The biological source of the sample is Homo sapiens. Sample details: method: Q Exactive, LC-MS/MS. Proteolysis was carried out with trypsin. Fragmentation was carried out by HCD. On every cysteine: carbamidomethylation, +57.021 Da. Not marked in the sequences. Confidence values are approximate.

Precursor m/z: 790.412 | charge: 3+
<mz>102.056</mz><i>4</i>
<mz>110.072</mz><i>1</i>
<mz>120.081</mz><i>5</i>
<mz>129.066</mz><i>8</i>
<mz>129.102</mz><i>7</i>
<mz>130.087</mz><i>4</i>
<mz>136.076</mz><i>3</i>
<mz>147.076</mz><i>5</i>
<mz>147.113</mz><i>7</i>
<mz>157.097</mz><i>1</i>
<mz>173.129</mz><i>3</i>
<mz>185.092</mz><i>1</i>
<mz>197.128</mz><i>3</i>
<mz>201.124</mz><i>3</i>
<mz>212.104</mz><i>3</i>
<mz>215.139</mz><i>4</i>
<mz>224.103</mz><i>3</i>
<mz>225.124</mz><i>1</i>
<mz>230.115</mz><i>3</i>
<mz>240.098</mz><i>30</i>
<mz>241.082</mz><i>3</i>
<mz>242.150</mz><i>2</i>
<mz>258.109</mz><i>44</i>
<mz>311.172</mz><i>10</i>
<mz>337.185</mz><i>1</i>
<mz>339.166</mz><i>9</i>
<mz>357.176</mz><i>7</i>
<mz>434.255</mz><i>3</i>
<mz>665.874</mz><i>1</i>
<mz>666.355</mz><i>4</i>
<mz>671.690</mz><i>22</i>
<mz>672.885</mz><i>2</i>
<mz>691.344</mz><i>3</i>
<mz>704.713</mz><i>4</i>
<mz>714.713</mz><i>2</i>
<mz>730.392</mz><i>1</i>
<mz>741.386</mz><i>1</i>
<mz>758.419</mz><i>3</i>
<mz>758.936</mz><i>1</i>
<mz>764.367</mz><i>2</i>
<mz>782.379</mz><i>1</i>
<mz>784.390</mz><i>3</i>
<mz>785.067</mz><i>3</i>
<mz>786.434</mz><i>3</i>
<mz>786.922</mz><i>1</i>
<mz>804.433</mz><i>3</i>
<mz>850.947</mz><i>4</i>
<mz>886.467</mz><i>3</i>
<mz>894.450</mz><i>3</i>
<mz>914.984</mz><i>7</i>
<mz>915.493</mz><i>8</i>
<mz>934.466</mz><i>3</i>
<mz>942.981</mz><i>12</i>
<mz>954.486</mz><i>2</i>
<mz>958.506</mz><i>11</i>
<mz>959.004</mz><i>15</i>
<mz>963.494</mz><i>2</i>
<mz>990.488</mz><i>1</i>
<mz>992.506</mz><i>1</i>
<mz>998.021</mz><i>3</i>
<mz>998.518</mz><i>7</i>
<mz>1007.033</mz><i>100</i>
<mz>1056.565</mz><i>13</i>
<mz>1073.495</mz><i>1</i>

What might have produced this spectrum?
- EQVPSGAELERQQILQEMRK 99%

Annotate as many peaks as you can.
y17(2+) (1007.033); b2 (258.109); b2-H2O (240.098); y17(3+) (671.690); y16(2+)+i (959.004); y18(2+) (1056.565); y16(2+) (958.506); b3-H2O (339.166); y15(2+)+i (915.493); internal GA (129.066); y1 (147.113); y1-H2O (129.102); y17-NH3(2+) (998.518); y15(2+) (914.984); b3 (357.176); y13(2+) (850.947); y1-NH3 (130.087); a1 (102.056); y18(3+) (704.713); b2-NH3 (241.082); a2 (230.115); y6 (804.433); y5 (691.344); y14(2+) (886.467); y3 (434.255); y17-H2O(2+) (998.021); internal VP (197.128); y12(2+) (786.434); internal QI (242.150); internal PS-CO (157.097); internal PS (185.092)